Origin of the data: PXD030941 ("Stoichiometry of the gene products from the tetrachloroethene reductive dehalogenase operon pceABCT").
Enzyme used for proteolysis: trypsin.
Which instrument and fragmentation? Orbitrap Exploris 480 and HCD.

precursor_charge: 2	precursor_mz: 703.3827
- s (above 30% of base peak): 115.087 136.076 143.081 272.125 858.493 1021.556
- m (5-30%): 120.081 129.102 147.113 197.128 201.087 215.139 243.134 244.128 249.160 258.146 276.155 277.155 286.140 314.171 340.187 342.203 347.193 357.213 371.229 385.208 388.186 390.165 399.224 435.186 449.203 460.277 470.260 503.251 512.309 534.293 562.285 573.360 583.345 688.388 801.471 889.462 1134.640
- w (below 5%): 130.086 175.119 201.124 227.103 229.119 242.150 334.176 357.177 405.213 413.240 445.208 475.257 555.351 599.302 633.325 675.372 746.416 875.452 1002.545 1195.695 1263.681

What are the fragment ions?
147.113 [y1 +K] | 276.155 [y2 +E] | 347.193 [y3 +A] | 460.277 [y4 +L] | 573.360 [y5 +I] | 688.388 [y6 +D] | 801.471 [y7 +L] | 858.493 [y8 +G] | 1021.556 [y9 +Y] | 1134.640 [y10 +L] | 1263.681 [y11 +E] | 143.081 [b2 +AA] | 272.125 [b3 +E] | 385.208 [b4 +L] | 129.102 [y1-H2O] | 130.086 [y1-NH3] | 258.146 [y2-H2O] | 555.351 [y5-H2O] | 115.087 [a2] | 244.128 [a3] | 357.213 [a4] | 201.087 [int(AE)] | 201.124 [int(LD-CO)] | 215.139 [int(EL-CO)] | 229.119 [int(LD)] | 243.134 [int(EL)] | 249.160 [int(LY-CO)] | 277.155 [int(LY)] | 286.140 [int(GLD)] | 314.171 [int(AEL)] | 334.176 [int(LYG)] | 342.203 [int(LDI)] | 399.224 [int(GLDI)] | 413.240 [int(DILA)] | 449.203 [int(YGLD)] | 136.076 [imm(Y)]

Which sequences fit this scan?
1. AAELYGLDILAEK (prob. 0.99)

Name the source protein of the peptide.
Bifunctional chorismate mutase/prephenate dehydratase (pheA, A0A857DID0), residues 272 to 284.

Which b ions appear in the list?
b2, b3 and b4.

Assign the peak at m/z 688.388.
mz=688.388; ion=y6; description=the last 6 residues (DILAEK), charge 1+

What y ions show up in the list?
y1, y2, y3, y4, y5, y6, y7, y8, y9, y10 and y11.